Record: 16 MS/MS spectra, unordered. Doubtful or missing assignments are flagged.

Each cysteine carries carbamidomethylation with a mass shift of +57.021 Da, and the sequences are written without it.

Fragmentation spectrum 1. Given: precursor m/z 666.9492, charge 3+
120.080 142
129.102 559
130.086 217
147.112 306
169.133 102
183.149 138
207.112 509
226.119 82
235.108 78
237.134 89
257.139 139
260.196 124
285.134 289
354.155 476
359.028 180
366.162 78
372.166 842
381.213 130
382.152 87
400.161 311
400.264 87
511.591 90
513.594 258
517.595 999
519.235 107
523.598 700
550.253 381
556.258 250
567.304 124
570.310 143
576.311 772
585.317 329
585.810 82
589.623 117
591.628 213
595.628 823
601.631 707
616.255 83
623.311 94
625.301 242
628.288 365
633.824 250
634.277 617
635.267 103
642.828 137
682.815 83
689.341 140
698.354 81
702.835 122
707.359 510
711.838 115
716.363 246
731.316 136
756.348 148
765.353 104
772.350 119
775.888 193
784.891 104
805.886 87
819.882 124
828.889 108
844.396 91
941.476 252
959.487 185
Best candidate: SFHFDPLS(ph)S(ph)GSRSSSLK [very weak, 15%]; SFHFDPLSSGS(ph)RS(ph)SSLK [very weak, 10%]; SFHFDPLSSGS(ph)RSSS(ph)LK [very weak, 10%]; SFHFDPLSSGSRS(ph)SS(ph)LK [very weak, 10%]
Same sequence; the site is what is uncertain.
Fragment ions (top candidate): 372.166 = b3 | 129.102 = y1-H2O | 207.112 = a2 | 354.155 = b3-H2O | 400.161 = int. HFD | 147.112 = y1 | 130.086 = y1-NH3 | 120.080 = imm(F) | 731.316 = b6 | 260.196 = y2 | 519.235 = b4 | 765.353 = y14-H3PO4++ | 844.396 = b7 | 616.255 = b5-H2O | 235.108 = b2 | 366.162 = b6++

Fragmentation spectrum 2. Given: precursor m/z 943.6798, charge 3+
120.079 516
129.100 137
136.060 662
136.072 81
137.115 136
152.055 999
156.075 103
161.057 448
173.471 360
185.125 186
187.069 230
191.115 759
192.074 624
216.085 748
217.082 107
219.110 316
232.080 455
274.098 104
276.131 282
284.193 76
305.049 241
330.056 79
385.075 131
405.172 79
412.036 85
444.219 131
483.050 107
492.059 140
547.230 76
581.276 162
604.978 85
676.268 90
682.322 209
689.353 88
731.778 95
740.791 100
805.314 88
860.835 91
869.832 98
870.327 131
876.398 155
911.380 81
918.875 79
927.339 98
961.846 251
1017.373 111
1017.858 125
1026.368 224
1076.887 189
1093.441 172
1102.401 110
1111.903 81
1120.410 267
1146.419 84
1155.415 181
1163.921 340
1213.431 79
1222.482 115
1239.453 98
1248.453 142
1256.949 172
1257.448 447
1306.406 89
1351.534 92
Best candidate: AFGESSTES(ph)DEEEEEGCGHTHCVR(+10) [very strong, 98%]
Chemical formula: C101[13C]6H160N29[15N]4O51PS2
Backbone bonds with an ion: 16 of 23
Protein: E3 ubiquitin-protein ligase PPP1R11 (PPP1R11, O60927)
Protein's organism: Homo sapiens
Residues the ladder does not order: A1-F2, S5-S9, G16-C17, G18-H19
Fragment ions: 191.115 = a2 | 120.079 = imm(F) | 1257.448 = y22-H3PO4++ isotope | 1163.921 = y20-H3PO4++ | 219.110 = b2 | 276.131 = b3 | 1120.410 = y19-H3PO4++ | 961.846 = y16-H3PO4++ | 187.069 = int. GE | 1026.368 = y17-H3PO4++ | 682.322 = y5 | 1076.887 = y18-H3PO4++ | 185.125 = y1 | 1093.441 = y9 | 1256.949 = y22-H3PO4++ | 581.276 = y4 | 876.398 = y7 | 444.219 = y3 | 870.327 = y14++ isotope | 1222.482 = y10 | 217.082 = int. ES | 274.098 = int. GES | 740.791 = y12++ | 927.339 = y15++ | 869.832 = y14++ | 731.778 = y12-H2O++ | 1351.534 = y11 | 860.835 = y14-H2O++ | 676.268 = y11++ | 805.314 = y13++ | 405.172 = b4 | 547.230 = y9++ | 284.193 = y2

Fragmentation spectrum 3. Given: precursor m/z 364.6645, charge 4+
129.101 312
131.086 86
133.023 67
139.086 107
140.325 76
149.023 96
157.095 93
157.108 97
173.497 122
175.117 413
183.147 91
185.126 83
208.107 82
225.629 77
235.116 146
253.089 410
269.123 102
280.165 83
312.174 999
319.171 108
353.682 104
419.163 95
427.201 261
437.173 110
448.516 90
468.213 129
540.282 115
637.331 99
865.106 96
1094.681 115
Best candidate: SPHDSKS(ph)PLDHR [strong, 85%]; S(ph)PHDSKSPLDHR [very weak, 10%]
Same sequence; the site is what is uncertain.
Chemical formula: C57H91N20O23P
Backbone bonds with an ion: 6 of 11
Protein: Chromodomain-helicase-DNA-binding protein 2 (CHD2, O14647)
Protein's organism: Homo sapiens
Residues the ladder does not order: S1-D4, S5-S7
Fragment ions (top candidate): 312.174 = y2 | 175.117 = y1 | 253.089 = int. HD | 427.201 = y3 | 235.116 = int. PH | 468.213 = int. HDSK | 540.282 = y4 | 437.173 = b4 | 319.171 = y5++ | 353.682 = y6-H3PO4++ | 637.331 = y5 | 157.108 = y1-H2O | 419.163 = b4-H2O | 157.095 = a2

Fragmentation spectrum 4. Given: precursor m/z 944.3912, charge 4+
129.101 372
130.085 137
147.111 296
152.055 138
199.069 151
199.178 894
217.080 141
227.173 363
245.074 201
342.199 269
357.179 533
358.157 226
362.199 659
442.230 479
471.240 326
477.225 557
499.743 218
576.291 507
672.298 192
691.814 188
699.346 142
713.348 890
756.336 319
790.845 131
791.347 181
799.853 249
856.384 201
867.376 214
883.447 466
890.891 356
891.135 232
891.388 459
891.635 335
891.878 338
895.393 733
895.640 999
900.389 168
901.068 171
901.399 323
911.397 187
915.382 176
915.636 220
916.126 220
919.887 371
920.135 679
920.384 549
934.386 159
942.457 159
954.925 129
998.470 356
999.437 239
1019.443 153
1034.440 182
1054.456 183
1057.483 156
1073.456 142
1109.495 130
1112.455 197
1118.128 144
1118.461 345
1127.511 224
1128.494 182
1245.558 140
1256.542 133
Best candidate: ILDELDKDDSTHESLS(ph)QES(ph)ESEEDGIHVDSQK [weak, 50%]; ILDELDKDDSTHESLS(ph)QESES(ph)EEDGIHVDSQK [very weak, 15%]; ILDELDKDDSTHES(ph)LSQES(ph)ESEEDGIHVDSQK [very weak, 15%]
Same sequence; the site is what is uncertain.
Protein: RNA polymerase II-associated protein 3 (RPAP3, Q9H6T3)
Protein's organism: Homo sapiens
Fragment ions (top candidate): 199.178 = a2 | 713.348 = y6 | 920.135 = p-H3PO4++++ isotope | 362.199 = y3 | 477.225 = y4 | 920.384 = p-H3PO4++++ 2nd isotope | 357.179 = y6++ | 576.291 = y5 | 442.230 = y8++ | 883.447 = y8 | 891.388 = b16-H3PO4++ isotope | 129.101 = y1-H2O | 919.887 = p-H3PO4++++ | 227.173 = b2 | 890.891 = b16-H3PO4++ | 998.470 = y9 | 891.878 = b16-H3PO4++ 2nd isotope | 471.240 = b4 | 756.336 = b13++ | 147.111 = y1 | 342.199 = b3 | 799.853 = b14++ | 358.157 = int. LDE | 1127.511 = y10 | 499.743 = y9++ | 245.074 = int. DE | 856.384 = b15++ | 672.298 = y12++ | 691.814 = b12++ | 791.347 = b14-NH3++ | 942.457 = b8 | 1057.483 = b9 | 1019.443 = b18-H3PO4++ | 199.069 = int. ES-H2O | 699.346 = b6 | 217.080 = int. ES | 1245.558 = b11 | 130.085 = y1-NH3 | 1256.542 = y11 | 790.845 = b14-H2O++ | 1109.495 = y10-H2O | 954.925 = b17-H3PO4++

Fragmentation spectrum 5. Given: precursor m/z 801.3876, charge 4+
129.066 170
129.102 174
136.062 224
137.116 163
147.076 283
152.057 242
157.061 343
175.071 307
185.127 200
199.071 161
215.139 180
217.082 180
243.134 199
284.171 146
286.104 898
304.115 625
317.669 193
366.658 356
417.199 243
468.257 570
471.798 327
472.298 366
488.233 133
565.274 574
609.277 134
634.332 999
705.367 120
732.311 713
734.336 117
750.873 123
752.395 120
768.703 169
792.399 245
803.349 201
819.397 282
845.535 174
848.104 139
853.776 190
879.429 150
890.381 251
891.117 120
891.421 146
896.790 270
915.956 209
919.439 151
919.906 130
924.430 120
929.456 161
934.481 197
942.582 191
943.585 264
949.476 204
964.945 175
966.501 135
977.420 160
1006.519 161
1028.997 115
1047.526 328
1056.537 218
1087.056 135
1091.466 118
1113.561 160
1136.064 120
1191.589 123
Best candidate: none found

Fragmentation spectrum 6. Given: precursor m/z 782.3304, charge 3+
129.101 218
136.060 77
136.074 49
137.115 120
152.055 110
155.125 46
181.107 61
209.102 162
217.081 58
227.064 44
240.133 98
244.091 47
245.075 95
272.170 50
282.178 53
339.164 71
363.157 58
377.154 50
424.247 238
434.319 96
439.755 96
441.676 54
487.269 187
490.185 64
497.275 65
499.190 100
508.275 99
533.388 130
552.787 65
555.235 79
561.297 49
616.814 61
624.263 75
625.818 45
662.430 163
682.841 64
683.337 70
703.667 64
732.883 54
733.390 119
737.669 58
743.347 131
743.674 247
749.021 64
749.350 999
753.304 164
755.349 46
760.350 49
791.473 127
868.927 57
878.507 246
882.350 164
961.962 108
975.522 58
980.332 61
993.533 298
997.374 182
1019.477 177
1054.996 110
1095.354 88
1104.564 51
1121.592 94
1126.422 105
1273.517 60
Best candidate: R(+10)GDSES(ph)EEDEQDSEEVR(+10)LK(+8) [strong, 90%]; R(+10)GDS(ph)ESEEDEQDSEEVR(+10)LK(+8) [very weak, 5%]
Same sequence; the site is what is uncertain.
Chemical formula: C69[13C]18H142N17[15N]10O45P
Backbone bonds with an ion: 12 of 18
Protein: Splicing factor C9orf78 (C9orf78, Q9NZ63)
Protein's organism: Homo sapiens
Residues the ladder does not order: R1-D3, S4-E5, S6-E8, R17-L18
Fragment ions (top candidate): 993.533 = y8 | 878.507 = y7 | 997.374 = b9-H3PO4 | 753.304 = b7-H3PO4 | 882.350 = b8-H3PO4 | 662.430 = y5 | 533.388 = y4 | 791.473 = y6 | 137.115 = y1-H2O | 1126.422 = b10-H3PO4 | 499.190 = b9-H3PO4++ | 439.755 = y7++ | 434.319 = y3 | 245.075 = int. ED | 1121.592 = y9 | 1095.354 = b9 | 555.235 = b5 | 624.263 = b6-H3PO4 | 339.164 = b3 | 683.337 = y11++ | 552.787 = y9-NH3++ | 497.275 = y8++ | 980.332 = b8 | 616.814 = y10-H2O++ | 217.081 = int. SE | 975.522 = y8-H2O | 441.676 = b8-H3PO4++ | 1104.564 = y9-NH3 | 377.154 = b7-H3PO4++ | 561.297 = y9++ | 244.091 = int. QD | 155.125 = y1 | 625.818 = y10++ | 227.064 = int. ED-H2O

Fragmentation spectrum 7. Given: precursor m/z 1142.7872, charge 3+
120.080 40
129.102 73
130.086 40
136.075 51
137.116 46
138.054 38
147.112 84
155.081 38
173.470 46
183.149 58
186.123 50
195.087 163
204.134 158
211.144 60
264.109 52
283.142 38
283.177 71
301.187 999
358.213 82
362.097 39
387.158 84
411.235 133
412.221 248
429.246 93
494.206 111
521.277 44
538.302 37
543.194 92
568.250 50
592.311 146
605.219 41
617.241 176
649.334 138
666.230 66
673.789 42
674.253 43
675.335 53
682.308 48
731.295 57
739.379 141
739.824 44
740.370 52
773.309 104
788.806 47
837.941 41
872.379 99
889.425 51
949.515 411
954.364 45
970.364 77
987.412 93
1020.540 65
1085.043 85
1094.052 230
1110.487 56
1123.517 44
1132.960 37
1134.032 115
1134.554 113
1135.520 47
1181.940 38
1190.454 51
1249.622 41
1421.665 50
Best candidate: HGS(ph)SRS(ph)VVDMDLDDTDDGDDNAPLFYQPGK [weak, 50%]; HGSS(ph)RS(ph)VVDMDLDDTDDGDDNAPLFYQPGK [very weak, 30%]; HGS(ph)S(ph)RSVVDMDLDDTDDGDDNAPLFYQPGK [very weak, 20%]
Same sequence; the site is what is uncertain.
Protein: E3 ubiquitin-protein ligase UBR5 (UBR5, O95071)
Protein's organism: Homo sapiens
Fragment ions (top candidate): 301.187 = y3 | 949.515 = y8 | 412.221 = y4-NH3 | 617.241 = b11-H3PO4++ | 195.087 = b2 | 204.134 = y2 | 592.311 = y5 | 739.379 = y6 | 649.334 = int. PLFYQ | 411.235 = y4-H2O | 494.206 = b9-H3PO4++ | 773.309 = b7-H3PO4 | 872.379 = b8-H3PO4 | 429.246 = y4 | 987.412 = b9-H3PO4 | 543.194 = b9++ | 147.112 = y1 | 387.158 = b7-H3PO4++ | 358.213 = int. PLF | 970.364 = b8 | 129.102 = y1-H2O | 283.177 = y3-H2O | 666.230 = b11++ | 1020.540 = y9 | 211.144 = int. PL | 183.149 = int. PL-CO | 731.295 = b13-H3PO4++ | 264.109 = b3-H3PO4 | 740.370 = y6 isotope | 1190.454 = b22-H3PO4++ | 136.075 = imm(Y) | 1421.665 = y13 | 186.123 = y2-H2O | 788.806 = b14-H3PO4++ | 954.364 = b17-H3PO4++ | 521.277 = int. PLFY | 673.789 = b12-H3PO4++ | 605.219 = b5 | 1249.622 = y11 | 130.086 = y1-NH3 | 120.080 = imm(F) | 362.097 = int. DMD | 155.081 = int. PG | 283.142 = int. NAP

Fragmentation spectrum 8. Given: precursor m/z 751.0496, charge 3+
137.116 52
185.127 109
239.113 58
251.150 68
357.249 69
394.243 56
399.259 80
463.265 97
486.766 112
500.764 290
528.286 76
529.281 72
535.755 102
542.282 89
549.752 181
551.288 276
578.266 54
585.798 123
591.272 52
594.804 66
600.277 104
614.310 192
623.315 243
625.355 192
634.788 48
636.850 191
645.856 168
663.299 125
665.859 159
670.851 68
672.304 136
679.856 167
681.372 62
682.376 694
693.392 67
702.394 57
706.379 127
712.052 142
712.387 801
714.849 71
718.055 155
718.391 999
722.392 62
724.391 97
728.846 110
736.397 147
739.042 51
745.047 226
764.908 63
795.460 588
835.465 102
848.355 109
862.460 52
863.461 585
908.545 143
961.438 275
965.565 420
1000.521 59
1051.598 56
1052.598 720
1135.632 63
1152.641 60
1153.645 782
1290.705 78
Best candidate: R(+10)QVS(ph)ASELHTSGILGPETLR(+10) [moderate, 80%]; R(+10)QVSAS(ph)ELHTSGILGPETLR(+10) [very weak, 20%]
Same sequence; the site is what is uncertain.
Protein: Epiplakin (EPPK1, P58107)
Protein's organism: Homo sapiens
Fragment ions (top candidate): 718.391 = p-H3PO4+++ | 1153.645 = y11 | 1052.598 = y10 | 682.376 = y6 | 795.460 = y7 | 863.461 = b8-H3PO4 | 965.565 = y9 | 500.764 = b9-H3PO4++ | 551.288 = b10-H3PO4++ | 961.438 = b8 | 623.315 = b12-H3PO4++ | 745.047 = p-H2O+++ | 625.355 = y5 | 636.850 = y12-H2O++ | 549.752 = b9++ | 645.856 = y12++ | 679.856 = b13-H3PO4++ | 736.397 = b14-H3PO4++ | 908.545 = y8 | 672.304 = b12++ | 663.299 = b12-H2O++ | 728.846 = b13++ | 185.127 = y1 | 848.355 = b7 | 600.277 = b10++ | 463.265 = b4-H3PO4 | 399.259 = y3 | 1290.705 = y12 | 251.150 = int. LH | 693.392 = y13-H2O++ | 594.804 = b11-H3PO4++ | 764.908 = b15-H3PO4++ | 1135.632 = y11-H2O | 1000.521 = b9-H3PO4 | 239.113 = int. HT | 702.394 = y13++ | 394.243 = b3 | 591.272 = b10-H2O++ | 634.788 = b11-H2O++

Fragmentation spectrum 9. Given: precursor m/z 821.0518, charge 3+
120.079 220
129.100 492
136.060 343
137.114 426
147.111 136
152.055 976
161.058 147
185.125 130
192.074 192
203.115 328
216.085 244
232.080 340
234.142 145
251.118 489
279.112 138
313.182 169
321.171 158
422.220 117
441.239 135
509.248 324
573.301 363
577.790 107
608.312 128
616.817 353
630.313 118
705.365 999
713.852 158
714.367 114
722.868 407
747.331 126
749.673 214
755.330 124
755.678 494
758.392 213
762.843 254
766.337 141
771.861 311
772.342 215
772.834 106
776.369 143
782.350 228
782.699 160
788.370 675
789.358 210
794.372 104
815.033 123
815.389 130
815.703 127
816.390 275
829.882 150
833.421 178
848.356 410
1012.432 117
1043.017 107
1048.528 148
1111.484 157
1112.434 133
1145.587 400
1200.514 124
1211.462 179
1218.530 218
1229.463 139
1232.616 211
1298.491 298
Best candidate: FMEQSRS(ph)PSVSPSKQPVSTSSK [moderate, 80%]; FMEQS(ph)RSPSVSPSKQPVSTSSK [very weak, 15%]
Same sequence; the site is what is uncertain.
Protein: Syndetin (VPS50, Q96JG6)
Protein's organism: Homo sapiens
Fragment ions (top candidate): 705.365 = y7 | 788.370 = p-H3PO4+++ | 129.100 = y1-H2O | 251.118 = a2 | 848.356 = b7-H3PO4 | 1145.587 = y11 | 573.301 = y11++ | 616.817 = y12++ | 509.248 = y5 | 1298.491 = b11-H2O | 816.390 = y8-NH3 | 120.079 = imm(F) | 1218.530 = b11-H3PO4 | 758.392 = y15++ | 1232.616 = y12 | 1211.462 = b10-H2O | 833.421 = y8 | 313.182 = int. PSK | 321.171 = y3 | 829.882 = b15-H3PO4++ | 234.142 = y2 | 1229.463 = b10 | 279.112 = b2 | 147.111 = y1 | 441.239 = int. PSKQ | 608.312 = y6 | 815.033 = p-H2O+++ | 422.220 = y4 | 1043.017 = y20-H3PO4++

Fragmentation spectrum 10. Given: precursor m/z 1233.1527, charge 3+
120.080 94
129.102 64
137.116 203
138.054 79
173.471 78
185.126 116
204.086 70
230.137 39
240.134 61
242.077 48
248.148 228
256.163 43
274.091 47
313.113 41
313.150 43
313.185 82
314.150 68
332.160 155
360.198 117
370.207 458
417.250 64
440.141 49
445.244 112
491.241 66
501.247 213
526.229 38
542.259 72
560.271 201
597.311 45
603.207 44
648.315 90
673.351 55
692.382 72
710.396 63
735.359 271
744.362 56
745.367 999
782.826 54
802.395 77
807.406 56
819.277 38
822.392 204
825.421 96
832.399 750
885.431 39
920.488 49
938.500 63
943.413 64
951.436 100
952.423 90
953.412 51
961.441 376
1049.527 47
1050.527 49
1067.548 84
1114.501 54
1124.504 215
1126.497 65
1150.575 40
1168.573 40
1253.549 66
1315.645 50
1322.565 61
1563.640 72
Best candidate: EK(+8)PSFIDLETFNAGS(ph)DVGS(ph)DS(ph)EYESPFMGGAR(+10) [strong, 90%]
Chemical formula: C137[13C]12H222N31[15N]6O64P3S
Backbone bonds with an ion: 16 of 31
Protein: Zinc transporter ZIP3 (SLC39A3, Q9BRY0)
Protein's organism: Homo sapiens
Residues the ladder does not order: E1-F5, T10-S21
Fragment ions: 745.367 = y7 | 832.399 = y8 | 370.207 = y4 | 961.441 = y9 | 248.148 = b2-H2O | 1124.504 = y10 | 501.247 = y5 | 560.271 = int. PSFID | 332.160 = int. PSF | 185.126 = y1 | 445.244 = int. PSFI | 825.421 = b7 | 120.080 = imm(F) | 648.315 = y6 | 1067.548 = b9 | 313.185 = y3 | 692.382 = b6-H2O | 314.150 = int. PSF-H2O | 1253.549 = y11 | 491.241 = int. LETF | 710.396 = b6 | 938.500 = b8 | 1322.565 = y12-H3PO4 | 807.406 = b7-H2O | 673.351 = int. PSFIDL | 1050.527 = b9-NH3 | 920.488 = b8-H2O | 1049.527 = b9-H2O | 597.311 = b5 | 256.163 = y2 | 1150.575 = b10-H2O

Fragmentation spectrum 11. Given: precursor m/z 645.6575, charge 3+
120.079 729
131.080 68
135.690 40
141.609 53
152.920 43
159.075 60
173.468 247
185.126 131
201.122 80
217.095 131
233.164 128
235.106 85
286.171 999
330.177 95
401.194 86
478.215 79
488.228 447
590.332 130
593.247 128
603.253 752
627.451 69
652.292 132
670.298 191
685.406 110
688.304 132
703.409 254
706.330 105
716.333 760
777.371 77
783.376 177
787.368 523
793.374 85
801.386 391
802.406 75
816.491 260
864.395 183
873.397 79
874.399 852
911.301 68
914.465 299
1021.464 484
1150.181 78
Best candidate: K(+8)S(ph)PLSSILFSALDSDTR(+10) [strong, 95%]; K(+8)SPLS(ph)SILFSALDSDTR(+10) [very weak, 5%]
Same sequence; the site is what is uncertain.
Chemical formula: C68[13C]12H134N15[15N]6O31P
Backbone bonds with an ion: 11 of 16
Protein: KAT8 regulatory NSL complex subunit 1 (KANSL1, Q7Z3B3)
Protein's organism: Homo sapiens
Residues the ladder does not order: K1-S6
Fragment ions (top candidate): 286.171 = y2 | 874.399 = y8 | 716.333 = y6 | 603.253 = y5 | 120.079 = imm(F) | 787.368 = y7 | 1021.464 = y9 | 488.228 = y4 | 801.386 = b7 | 914.465 = b8 | 816.491 = b8-H3PO4 | 703.409 = b7-H3PO4 | 670.298 = b6-H2O | 783.376 = b7-H2O | 688.304 = b6 | 217.095 = int. FS-H2O | 185.126 = y1 | 590.332 = b6-H3PO4 | 401.194 = y3 | 235.106 = int. FS | 201.122 = int. LS | 131.080 = int. SA-CO | 159.075 = int. SA

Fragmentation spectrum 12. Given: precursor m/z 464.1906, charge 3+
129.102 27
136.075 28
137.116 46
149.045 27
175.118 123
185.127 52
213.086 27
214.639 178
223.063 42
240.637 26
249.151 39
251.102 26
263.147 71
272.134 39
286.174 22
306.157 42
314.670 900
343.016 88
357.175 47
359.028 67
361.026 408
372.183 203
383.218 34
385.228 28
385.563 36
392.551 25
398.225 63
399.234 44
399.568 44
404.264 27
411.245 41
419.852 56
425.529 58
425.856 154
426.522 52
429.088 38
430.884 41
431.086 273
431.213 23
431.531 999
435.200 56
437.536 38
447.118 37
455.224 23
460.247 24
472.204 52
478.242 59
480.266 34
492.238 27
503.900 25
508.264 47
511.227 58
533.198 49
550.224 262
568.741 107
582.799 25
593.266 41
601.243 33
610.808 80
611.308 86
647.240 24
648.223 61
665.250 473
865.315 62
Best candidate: RDYDDMS(ph)PRR [very strong, 99%]
Chemical formula: C52H84N19O22PS
Backbone bonds with an ion: 6 of 9
Protein: Heterogeneous nuclear ribonucleoprotein K (HNRNPK, P61978)
Protein's organism: Homo sapiens
Residues the ladder does not order: R1-D2, M6-S7, P8-R9
Fragment ions: 431.531 = p-H3PO4+++ | 314.670 = y5-H3PO4++ | 665.250 = b5 | 550.224 = b4 | 372.183 = y6-H3PO4++ | 214.639 = y3++ | 175.118 = y1 | 568.741 = y9-H3PO4++ | 865.315 = b7-H3PO4 | 648.223 = b5-NH3 | 511.227 = y8-H3PO4++ | 435.200 = b3 | 533.198 = b4-NH3 | 411.245 = y3-NH3 | 272.134 = b2 | 249.151 = y4-H3PO4++ | 136.075 = imm(Y) | 647.240 = b5-H2O

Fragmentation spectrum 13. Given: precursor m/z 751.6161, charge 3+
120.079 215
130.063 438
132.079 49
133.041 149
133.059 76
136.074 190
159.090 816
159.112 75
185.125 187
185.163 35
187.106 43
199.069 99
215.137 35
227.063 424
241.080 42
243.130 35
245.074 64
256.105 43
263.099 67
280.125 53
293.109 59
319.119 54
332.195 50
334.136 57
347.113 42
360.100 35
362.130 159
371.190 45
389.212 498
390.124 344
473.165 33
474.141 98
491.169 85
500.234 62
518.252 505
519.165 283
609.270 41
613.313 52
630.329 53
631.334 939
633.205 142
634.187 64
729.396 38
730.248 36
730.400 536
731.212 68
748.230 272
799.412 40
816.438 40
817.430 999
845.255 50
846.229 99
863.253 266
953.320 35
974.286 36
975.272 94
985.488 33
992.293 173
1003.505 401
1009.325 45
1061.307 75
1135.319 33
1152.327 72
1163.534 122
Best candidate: (ac)-S(ph)DYENDDECWSVLEGFR(+10) [very strong, 99%]
Chemical formula: C86[13C]6H128N19[15N]4O39PS
Backbone bonds with an ion: 9 of 16
Protein: Caspase recruitment domain-containing protein 9 (CARD9, Q9H257)
Protein's organism: Homo sapiens
Residues the ladder does not order: S1-E8
Fragment ions: 817.430 = y7 | 631.334 = y5 | 159.090 = imm(W) | 730.400 = y6 | 518.252 = y4 | 389.212 = y3 | 227.063 = b2-H3PO4 | 1003.505 = y8 | 390.124 = b3-H3PO4 | 519.165 = b4-H3PO4 | 748.230 = b6-H3PO4 | 863.253 = b7-H3PO4 | 120.079 = imm(F) | 136.074 = imm(Y) | 185.125 = y1 | 992.293 = b8-H3PO4 | 133.041 = imm(C(cam)) | 633.205 = b5-H3PO4 | 1163.534 = y9 | 474.141 = int. ENDD | 159.112 = int. SV-CO | 1152.327 = b9-H3PO4 | 245.074 = int. DE | 500.234 = y4-H2O | 293.109 = int. YE | 334.136 = int. EGF | 319.119 = int. CW-CO | 613.313 = y5-H2O | 332.195 = y2 | 187.106 = int. SV | 347.113 = int. CW | 799.412 = y7-H2O | 243.130 = int. LE | 215.137 = int. LE-CO | 360.100 = int. DDE | 985.488 = y8-H2O

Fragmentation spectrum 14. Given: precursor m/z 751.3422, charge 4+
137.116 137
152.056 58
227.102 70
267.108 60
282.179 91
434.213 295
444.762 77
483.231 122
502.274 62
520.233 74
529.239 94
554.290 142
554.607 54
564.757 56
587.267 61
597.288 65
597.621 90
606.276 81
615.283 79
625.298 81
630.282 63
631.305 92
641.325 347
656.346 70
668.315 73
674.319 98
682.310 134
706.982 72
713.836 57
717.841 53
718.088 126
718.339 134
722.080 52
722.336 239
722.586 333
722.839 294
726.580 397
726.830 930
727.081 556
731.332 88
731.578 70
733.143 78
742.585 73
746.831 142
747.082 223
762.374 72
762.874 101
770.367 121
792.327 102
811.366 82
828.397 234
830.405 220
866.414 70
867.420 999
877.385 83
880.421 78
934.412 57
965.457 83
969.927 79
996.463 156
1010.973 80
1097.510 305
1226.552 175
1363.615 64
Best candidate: unknown

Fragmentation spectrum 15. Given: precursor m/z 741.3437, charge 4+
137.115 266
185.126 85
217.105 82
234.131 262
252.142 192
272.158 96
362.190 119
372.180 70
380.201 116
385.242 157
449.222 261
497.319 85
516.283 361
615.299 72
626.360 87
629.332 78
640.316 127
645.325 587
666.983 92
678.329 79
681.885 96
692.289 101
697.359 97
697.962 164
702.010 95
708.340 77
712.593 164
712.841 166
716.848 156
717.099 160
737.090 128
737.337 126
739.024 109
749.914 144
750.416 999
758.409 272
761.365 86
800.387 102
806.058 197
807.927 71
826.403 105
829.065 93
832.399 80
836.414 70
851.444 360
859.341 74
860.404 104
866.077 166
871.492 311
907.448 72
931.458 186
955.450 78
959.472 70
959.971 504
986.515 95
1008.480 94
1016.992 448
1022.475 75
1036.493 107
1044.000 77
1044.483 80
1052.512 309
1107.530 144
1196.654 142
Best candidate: DK(+8)QS(ph)PSQANGCSDHR(+10)PIDILEMLSR(+10) [strong, 95%]
Chemical formula: C98[13C]18H193N28[15N]10O45PS2
Backbone bonds with an ion: 21 of 24
Protein: mRNA-decapping enzyme 1A (DCP1A, Q9NPI6)
Protein's organism: Homo sapiens
Residues the ladder does not order: P5-Q7, P16-I17
Fragment ions: 750.416 = y12++ | 645.325 = y5 | 959.971 = y16++ | 1016.992 = y17++ | 516.283 = y4 | 851.444 = y14++ | 871.492 = y7 | 1052.512 = y18++ | 758.409 = y6 | 234.131 = b2-H2O | 449.222 = b4-H3PO4 | 806.058 = y21+++ | 252.142 = b2 | 931.458 = y15++ | 712.841 = y24++++ isotope | 712.593 = y24++++ | 697.962 = b18+++ | 717.099 = p-H3PO4++++ isotope | 385.242 = y3 | 716.848 = p-H3PO4++++ | 1107.530 = y19-H2O++ | 1196.654 = y10 | 737.090 = p-NH3++++ | 640.316 = y16+++ | 737.337 = p-NH3++++ isotope | 362.190 = b3-H2O | 380.201 = b3 | 272.158 = y2 | 681.885 = y11++ | 702.010 = y18+++ | 986.515 = y8 | 1008.480 = y17-NH3++ | 761.365 = b7-H3PO4 | 185.126 = y1 | 832.399 = b8-H3PO4 | 678.329 = y17+++ | 1044.000 = y18-NH3++ | 859.341 = b7 | 807.927 = y13++

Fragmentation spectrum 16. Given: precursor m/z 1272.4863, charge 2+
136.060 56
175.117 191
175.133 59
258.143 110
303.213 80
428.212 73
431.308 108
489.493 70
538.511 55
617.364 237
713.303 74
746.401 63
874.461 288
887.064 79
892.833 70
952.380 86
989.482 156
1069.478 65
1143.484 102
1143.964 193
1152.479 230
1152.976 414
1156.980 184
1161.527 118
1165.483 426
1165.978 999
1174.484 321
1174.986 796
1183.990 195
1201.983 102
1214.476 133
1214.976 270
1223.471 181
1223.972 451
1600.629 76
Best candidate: not identified

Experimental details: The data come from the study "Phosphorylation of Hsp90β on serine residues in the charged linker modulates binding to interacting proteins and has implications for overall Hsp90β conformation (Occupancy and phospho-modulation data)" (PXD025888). The sample originates from Homo sapiens. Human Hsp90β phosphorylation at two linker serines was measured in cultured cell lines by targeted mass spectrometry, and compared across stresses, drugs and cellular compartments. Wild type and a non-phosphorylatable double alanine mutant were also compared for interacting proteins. Measurements were performed with Orbitrap Fusion as the instrument.